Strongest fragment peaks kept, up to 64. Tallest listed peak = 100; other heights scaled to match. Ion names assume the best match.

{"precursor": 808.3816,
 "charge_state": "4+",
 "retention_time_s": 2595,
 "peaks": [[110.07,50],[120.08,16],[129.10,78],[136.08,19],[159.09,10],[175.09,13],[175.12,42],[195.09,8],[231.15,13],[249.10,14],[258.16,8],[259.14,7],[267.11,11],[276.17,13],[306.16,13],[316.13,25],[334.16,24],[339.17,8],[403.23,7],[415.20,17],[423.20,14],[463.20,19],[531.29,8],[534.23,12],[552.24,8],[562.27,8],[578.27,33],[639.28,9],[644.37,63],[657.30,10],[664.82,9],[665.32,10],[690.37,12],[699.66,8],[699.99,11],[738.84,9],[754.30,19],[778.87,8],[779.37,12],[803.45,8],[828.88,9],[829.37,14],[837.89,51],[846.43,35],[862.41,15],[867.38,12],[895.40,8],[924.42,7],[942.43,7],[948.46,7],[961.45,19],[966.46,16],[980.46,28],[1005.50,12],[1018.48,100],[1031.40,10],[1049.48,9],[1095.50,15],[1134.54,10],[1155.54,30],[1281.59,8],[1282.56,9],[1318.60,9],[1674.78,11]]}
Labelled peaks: y9 (1018.48); y5 (644.37); y15^2 (837.89); immonium H (110.07); y1 (175.12); y7 (846.43); y10^2 (578.27); y10 (1155.54); y18^2 (980.46); int. WE (316.13); int. FW (334.16); immonium Y (136.08); int. FWE (463.20); y8 (961.45); int. WEV (415.20); immonium F (120.08); int. HGID (423.20); y15-NH3^2 (829.37); int. EH-H2O (249.10); int. FW-CO (306.16); b2 (276.17); b13^2+i (779.37); b8 (1005.50); b5 (690.37); y19^3+i (699.99); int. EH (267.11); y15 (1674.78); int. PTGTYH (657.30); immonium W (159.09); b9 (1134.54); b11^2+i (665.32); b11^2 (664.82); y15-H2O^2 (828.88); y11 (1318.60); y13^2 (738.84); b13^2 (778.87); y4 (531.29); y16^2 (895.40); int. HG (195.09); b2-H2O (258.16); y19^3 (699.66); int. FWEV (562.27); b6 (803.45); b2-NH3 (259.14); y3 (403.23)
Candidate peptides: {"KFWEVISDEHGIDPTGTYHGDSDLQLDR": "99%"}
PTMs: none; Mass error: +0.6 ppm; Share of listed intensity explained: 76%; Backbone bonds with an ion: 19 of 27; Species: Homo sapiens

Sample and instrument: Species sampled: Homo sapiens. Fragmentation was carried out by HCD.